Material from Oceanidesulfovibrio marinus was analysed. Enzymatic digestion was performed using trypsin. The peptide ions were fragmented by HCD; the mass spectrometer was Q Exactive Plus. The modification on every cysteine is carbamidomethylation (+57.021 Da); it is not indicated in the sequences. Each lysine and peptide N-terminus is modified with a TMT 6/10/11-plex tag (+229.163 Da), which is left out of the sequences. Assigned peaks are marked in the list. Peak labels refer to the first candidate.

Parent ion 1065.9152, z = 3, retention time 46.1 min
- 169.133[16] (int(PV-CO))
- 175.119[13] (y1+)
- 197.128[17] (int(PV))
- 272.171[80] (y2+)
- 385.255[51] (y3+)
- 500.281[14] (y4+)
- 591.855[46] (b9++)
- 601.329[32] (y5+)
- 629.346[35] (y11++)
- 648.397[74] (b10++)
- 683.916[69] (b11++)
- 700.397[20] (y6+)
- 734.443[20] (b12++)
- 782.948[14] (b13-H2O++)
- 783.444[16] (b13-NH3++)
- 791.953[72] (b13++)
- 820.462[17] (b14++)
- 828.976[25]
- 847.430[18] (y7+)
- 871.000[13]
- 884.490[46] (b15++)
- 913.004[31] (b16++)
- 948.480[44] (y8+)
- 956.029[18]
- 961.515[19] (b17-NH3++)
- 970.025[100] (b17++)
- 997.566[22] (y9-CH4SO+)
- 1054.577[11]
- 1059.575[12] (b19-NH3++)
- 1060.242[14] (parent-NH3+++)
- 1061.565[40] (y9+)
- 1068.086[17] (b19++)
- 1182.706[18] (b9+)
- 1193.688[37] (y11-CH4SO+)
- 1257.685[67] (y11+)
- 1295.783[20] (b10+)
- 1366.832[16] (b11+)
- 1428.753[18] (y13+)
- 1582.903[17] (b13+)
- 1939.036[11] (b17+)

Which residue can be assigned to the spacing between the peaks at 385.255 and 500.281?
Delta = 115.026; match: aspartate (D) (residue mass 115.027).

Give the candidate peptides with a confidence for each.
1) IRPVEGTTVLATDGQGNPVLTM[+15.9949]VTDIPR [0.99]

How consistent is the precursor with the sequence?
Error in ppm: +2.1 (calculated m/z 1065.9130).

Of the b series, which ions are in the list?
b9, b10, b11, b12, b13, b14, b15, b16, b17 and b19.

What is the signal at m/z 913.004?
The peak at m/z 913.004 is b16++: the first 16 residues (IRPVEGTTVLATDGQG), charge 2+.